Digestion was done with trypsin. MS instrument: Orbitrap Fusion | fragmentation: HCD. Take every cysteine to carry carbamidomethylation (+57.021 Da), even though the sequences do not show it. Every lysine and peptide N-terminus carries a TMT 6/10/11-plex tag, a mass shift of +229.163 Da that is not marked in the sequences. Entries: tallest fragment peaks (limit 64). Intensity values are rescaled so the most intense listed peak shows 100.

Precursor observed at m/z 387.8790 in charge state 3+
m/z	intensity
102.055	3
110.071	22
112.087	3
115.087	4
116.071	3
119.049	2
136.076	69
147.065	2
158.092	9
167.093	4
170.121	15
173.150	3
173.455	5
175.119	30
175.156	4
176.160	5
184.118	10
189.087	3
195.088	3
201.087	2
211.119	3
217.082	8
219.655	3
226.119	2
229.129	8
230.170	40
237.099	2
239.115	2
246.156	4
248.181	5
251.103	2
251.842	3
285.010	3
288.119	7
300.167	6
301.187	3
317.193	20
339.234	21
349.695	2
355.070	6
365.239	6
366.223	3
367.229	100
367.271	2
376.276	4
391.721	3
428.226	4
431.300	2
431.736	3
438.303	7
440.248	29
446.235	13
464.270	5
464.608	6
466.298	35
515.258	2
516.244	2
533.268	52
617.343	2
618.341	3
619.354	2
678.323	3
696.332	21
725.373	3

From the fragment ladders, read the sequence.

Given a precursor m/z of 387.8790 and a charge of 3+, the neutral mass equals 1160.615 Da.

Here is the y series, read from the C-terminus and starting from water plus a proton (19.018):
y1 175.119: +156.101 = R
y2 246.156: +71.037 = A
y3 317.193: +71.037 = A
y4 446.235: +129.042 = E
y5 533.268: +87.033 = S
y6 696.332: +163.064 = Y
MH+ minus the last y ion: 465.29 = a gap (could be H + V, after taking off the terminal +229.16, in either order)

Stepping through the b ions from the N-terminus, beginning from a proton (1.007):
b1 367.229: +366.222 = H with the terminal +229.16
b2 466.298: +99.069 = V

Matched to HVYSEAAR, 1160.614 Da calc.

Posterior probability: 0.99
Assignments: b1 (367.229) | imm(Y) (136.076) | y5 (533.268) | tag ion (230.170) | b2 (466.298) | y1 (175.119) | imm(H) (110.071) | a1 (339.234) | y6 (696.332) | y3 (317.193) | y4 (446.235) | b1^2 (184.118) | y1-NH3 (158.092) | y2-NH3 (229.129) | SE internal (217.082) | SEA internal (288.119) | a2 (438.303) | y3-NH3 (300.167) | y2 (246.156) | y4-H2O (428.226) | y6-H2O (678.323) | SE-CO internal (189.087) | imm(R-NH3) (112.087) | imm(E) (102.055) | y5-H2O (515.258) | YS internal (251.103) | EA internal (201.087) | b4-H2O^2 (349.695) | y5-NH3 (516.244)